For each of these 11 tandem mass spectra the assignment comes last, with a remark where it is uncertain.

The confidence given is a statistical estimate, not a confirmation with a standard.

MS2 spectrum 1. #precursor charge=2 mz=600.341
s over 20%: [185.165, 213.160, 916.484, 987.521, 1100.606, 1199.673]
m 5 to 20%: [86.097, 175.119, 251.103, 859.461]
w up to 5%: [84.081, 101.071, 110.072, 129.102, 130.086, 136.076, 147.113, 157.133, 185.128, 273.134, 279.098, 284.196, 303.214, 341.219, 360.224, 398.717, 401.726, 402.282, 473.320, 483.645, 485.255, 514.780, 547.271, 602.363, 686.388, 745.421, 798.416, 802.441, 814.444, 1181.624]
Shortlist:
#1 VLAGGGE(me)EAVKR (85%)
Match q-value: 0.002; Measured neutral mass: 1198.667 Da
Marked peaks:
84.08	immonium K-NH3
86.10	immonium L/I
157.13	int LA-CO
175.12	y1
185.13	int LA
185.17	a2
213.16	b2
284.20	b3
303.21	y2
341.22	b4
401.73	y7++
402.28	y3
473.32	y4
485.26	y10-H2O++
602.36	y5
745.42	y6
802.44	y7
859.46	y8
916.48	y9
987.52	y10
1100.61	y11
1199.67	precursor

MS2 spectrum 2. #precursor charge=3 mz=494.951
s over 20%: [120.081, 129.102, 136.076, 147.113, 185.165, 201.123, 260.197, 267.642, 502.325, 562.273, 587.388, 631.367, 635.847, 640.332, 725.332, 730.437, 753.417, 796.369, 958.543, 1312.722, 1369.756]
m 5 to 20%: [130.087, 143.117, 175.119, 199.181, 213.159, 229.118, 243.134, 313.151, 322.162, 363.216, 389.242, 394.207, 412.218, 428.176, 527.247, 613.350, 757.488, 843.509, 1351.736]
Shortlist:
#1 LVD(-h2o)SKDIVELELK (75%)
#2 LVDS(-h2o)KDIVELELK (10%)
The fragments leave the site open.
Measured neutral mass: 1481.831 Da
Marked peaks for the leading candidate:
129.10	y1-H2O
130.09	y1-NH3
147.11	y1
185.17	a2
201.12	int DI-CO
213.16	b2
229.12	int DI
243.13	int EL
260.20	y2
313.15	int D(-h2o)SK
389.24	y3
412.22	int VD(-h2o)SK
428.18	int D(-h2o)SKD
502.33	y4
613.35	y5-H2O
631.37	y5
635.85	y11++
640.33	b6
730.44	y6
753.42	b7
843.51	y7
958.54	y8
1351.74	y12-H2O
1369.76	y12

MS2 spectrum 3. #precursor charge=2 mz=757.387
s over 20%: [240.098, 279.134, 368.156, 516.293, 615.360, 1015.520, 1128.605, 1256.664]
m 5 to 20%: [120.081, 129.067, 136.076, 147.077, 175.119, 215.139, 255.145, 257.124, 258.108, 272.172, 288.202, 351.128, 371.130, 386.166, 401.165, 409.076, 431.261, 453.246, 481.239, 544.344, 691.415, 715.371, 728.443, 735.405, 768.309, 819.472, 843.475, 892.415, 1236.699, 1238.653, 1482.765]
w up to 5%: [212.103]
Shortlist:
#1 EQQID(cam)DLVPFPR (75%)
Measured neutral mass: 1512.759 Da
Marked peaks:
120.08	immonium F
175.12	y1
240.10	b2-H2O
255.15	y2-NH3
257.12	int QQ
258.11	b2
272.17	y2
368.16	b3-H2O
386.17	b3
401.17	int ID(cam)D
481.24	b4-H2O
516.29	y4
615.36	y5
728.44	y6
768.31	b6-H2O
843.48	y7
1015.52	y8
1128.61	y9
1238.65	y10-H2O
1256.66	y10

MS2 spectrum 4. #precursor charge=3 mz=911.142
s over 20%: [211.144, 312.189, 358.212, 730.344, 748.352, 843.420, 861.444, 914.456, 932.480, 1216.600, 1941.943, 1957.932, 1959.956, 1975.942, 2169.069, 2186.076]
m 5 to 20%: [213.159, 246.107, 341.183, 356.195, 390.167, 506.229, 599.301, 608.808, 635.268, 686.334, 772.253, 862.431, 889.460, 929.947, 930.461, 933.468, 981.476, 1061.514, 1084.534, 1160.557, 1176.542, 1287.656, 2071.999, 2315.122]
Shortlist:
#1 SGTIM(ox)ELLAEDGKPVSVDTP(ox)LFVIAP (20%)
#2 SGTIM(ox)ELLAEDGKPVSVDTPLFVIAP(ox) (10%)
#3 SGTIM(ox)ELLAEDGKP(ox)VSVDTPLFVIAP (5%)
The fragments leave the site open.
Measured neutral mass: 2730.404 Da
Marked peaks for the leading candidate:
213.16	int VI
246.11	b3
341.18	b4-H2O
390.17	int IM(ox)E
506.23	b5
599.30	int PVSVDT
635.27	b6
730.34	b7-H2O
748.35	b7
843.42	b8-H2O
861.44	b8
914.46	b9-H2O
929.95	b18++
932.48	b9
1061.51	b10
1084.53	b21-H2O++
1176.54	b11
1216.60	b23++
1941.94	b19-H2O
1959.96	b19
2169.07	b21-NH3
2186.08	b21
2315.12	b22-H2O

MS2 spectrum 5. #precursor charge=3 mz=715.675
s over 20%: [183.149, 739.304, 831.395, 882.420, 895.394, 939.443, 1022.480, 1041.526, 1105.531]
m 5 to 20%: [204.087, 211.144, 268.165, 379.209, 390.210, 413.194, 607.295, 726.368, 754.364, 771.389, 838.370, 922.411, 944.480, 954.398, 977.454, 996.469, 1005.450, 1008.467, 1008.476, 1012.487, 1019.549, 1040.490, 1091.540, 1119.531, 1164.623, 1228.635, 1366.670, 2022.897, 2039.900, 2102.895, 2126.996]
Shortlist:
#1 AIH(cam)GGNFQGTPIGVSM(ox)DNTR (45%)
#2 (cam)-AIHGGNFQGTPIGVSM(ox)DNTR (25%)
The fragments leave the site open.
Measured neutral mass: 2144.003 Da
Marked peaks for the leading candidate:
183.15	int PI-CO
211.14	int PI
268.17	int PIG
379.21	b3
390.21	y3
607.30	b6
726.37	a7
739.30	y6
754.36	b7
831.40	y8-CH4SO
838.37	y7
882.42	b8
895.39	y8
922.41	b9-NH3
939.44	b9
944.48	y9-CH4SO
1008.48	y9
1022.48	b10-H2O
1040.49	b10
1041.53	y10-CH4SO
1105.53	y10
1119.53	b11-H2O

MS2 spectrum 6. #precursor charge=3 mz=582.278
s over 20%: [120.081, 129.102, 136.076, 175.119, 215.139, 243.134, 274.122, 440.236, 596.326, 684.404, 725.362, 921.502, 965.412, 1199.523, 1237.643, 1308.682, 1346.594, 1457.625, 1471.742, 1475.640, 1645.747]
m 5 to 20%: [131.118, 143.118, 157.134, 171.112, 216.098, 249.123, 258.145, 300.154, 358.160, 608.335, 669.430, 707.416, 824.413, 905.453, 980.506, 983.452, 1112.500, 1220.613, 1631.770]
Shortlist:
#1 VGIEFSEDE(me)EGVQHR (75%)
#2 VGIEFSED(me)EEGVQHR (10%)
The fragments leave the site open.
Measured neutral mass: 1743.812 Da
Marked peaks for the leading candidate:
120.08	immonium F
129.10	a2
175.12	y1
300.15	int GIE
440.24	y3
596.33	y5
725.36	y6
983.45	y8
1112.50	y9
1199.52	y10
1346.59	y11
1457.63	y12-H2O
1475.64	y12
1645.75	y14

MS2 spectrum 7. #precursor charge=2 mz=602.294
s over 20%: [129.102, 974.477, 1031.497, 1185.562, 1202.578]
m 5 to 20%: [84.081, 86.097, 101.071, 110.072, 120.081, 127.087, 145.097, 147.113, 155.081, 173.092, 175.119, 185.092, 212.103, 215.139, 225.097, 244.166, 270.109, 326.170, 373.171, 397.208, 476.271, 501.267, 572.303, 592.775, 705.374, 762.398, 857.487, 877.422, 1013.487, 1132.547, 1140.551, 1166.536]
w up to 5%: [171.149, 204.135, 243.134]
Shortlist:
#1 ATGPDGE(cam)SLTAK (65%)
#2 ATGPD(cam)GESLTAK (5%)
The fragments leave the site open.
Measured neutral mass: 1202.573 Da
Marked peaks for the leading candidate:
84.08	immonium K-NH3
86.10	immonium L/I
129.10	y1-H2O
145.10	a2
147.11	y1
155.08	b2-H2O
173.09	b2
212.10	b3-H2O
270.11	int GPD
705.37	y6
762.40	y7
877.42	y8
974.48	y9
1013.49	y10-H2O
1031.50	y10
1132.55	y11

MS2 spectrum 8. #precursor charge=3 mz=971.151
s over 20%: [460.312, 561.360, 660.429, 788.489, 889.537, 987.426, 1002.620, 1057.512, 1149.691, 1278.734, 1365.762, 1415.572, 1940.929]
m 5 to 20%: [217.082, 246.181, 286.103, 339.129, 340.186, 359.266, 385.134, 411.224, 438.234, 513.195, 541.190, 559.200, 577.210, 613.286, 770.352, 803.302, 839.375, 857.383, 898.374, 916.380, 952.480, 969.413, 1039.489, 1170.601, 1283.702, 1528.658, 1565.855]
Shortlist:
#1 ESS(fo)ASSPELATEESISEFLTQVTTLVK (35%)
#2 ESSAS(fo)SPELATEESISEFLTQVTTLVK (15%)
#3 ESSASS(fo)PELATEESISEFLTQVTTLVK (15%)
#4 ES(fo)SASSPELATEESISEFLTQVTTLVK (10%)
The fragments leave the site open.
Measured neutral mass: 2910.431 Da
Marked peaks for the leading candidate:
217.08	b2
246.18	y2
340.19	int PEL
359.27	y3
385.13	b4-H2O
411.22	int PELA
460.31	y4
559.20	b6-H2O
561.36	y5
577.21	b6
660.43	y6
788.49	y7
803.30	b8
889.54	y8
898.37	b9-H2O
969.41	b10-H2O
987.43	b10
1002.62	y9
1149.69	y10
1278.73	y11
1365.76	y12
1415.57	b14-H2O
1528.66	b15-H2O

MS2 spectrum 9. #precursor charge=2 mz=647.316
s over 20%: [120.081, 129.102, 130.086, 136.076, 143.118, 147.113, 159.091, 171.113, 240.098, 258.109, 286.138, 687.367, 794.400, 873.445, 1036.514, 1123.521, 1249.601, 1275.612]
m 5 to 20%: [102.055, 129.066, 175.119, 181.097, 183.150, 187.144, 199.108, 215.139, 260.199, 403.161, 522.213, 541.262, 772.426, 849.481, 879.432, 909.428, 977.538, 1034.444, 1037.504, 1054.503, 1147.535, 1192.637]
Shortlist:
#1 GLDVDPTNEALK, carrying a sodium ion in place of a proton (+21.982 Da) at an undetermined site (90%)
Measured neutral mass: 1292.617 Da
Marked peaks:
102.06	immonium E
129.10	y1-H2O
130.09	y1-NH3
143.12	a2
147.11	y1
171.11	b2
260.20	y2
286.14	b3
522.21	b5
772.43	y7
909.43	y8
1034.44	b10
1123.52	y10
1147.54	b11

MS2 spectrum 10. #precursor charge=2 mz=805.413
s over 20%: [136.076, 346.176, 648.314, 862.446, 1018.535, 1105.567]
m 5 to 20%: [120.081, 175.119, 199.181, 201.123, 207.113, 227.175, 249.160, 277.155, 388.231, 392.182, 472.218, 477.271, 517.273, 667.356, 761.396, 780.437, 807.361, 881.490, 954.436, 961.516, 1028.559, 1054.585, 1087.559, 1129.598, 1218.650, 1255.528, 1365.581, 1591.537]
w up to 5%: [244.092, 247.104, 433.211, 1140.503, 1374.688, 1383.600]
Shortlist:
#1 (fo)-LSYLSGVTIMEAAAR (70%)
#2 LS(fo)YLSGVTIMEAAAR (15%)
The fragments leave the site open.
Measured neutral mass: 1608.811 Da
Marked peaks for the leading candidate:
136.08	immonium Y
175.12	y1
201.12	a2
249.16	int YL-CO
277.16	int YL
388.23	y4
392.18	b3
517.27	y5
648.31	y6
761.40	y7
862.45	y8
961.52	y9
1018.54	y10
1087.56	y11-H2O
1105.57	y11
1218.65	y12

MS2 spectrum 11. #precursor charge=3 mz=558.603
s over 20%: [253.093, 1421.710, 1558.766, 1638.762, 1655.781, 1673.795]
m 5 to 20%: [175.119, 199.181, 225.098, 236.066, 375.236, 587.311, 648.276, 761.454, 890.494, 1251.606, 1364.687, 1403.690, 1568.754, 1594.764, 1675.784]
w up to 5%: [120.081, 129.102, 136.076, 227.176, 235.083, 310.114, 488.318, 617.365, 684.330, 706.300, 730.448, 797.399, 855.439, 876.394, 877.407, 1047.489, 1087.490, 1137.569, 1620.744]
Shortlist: unidentified
Measured neutral mass: 1672.787 Da

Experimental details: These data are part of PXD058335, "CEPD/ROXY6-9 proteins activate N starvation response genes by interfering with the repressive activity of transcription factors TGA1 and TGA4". Derived from Arabidopsis thaliana. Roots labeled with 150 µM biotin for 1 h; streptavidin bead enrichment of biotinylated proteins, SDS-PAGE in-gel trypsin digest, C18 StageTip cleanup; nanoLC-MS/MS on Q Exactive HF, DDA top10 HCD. The enzyme used for digestion was trypsin. Note that the instrument was Q Exactive HF. Multiply charged fragments may be listed at their singly charged m/z, since the data were charge-deconvoluted.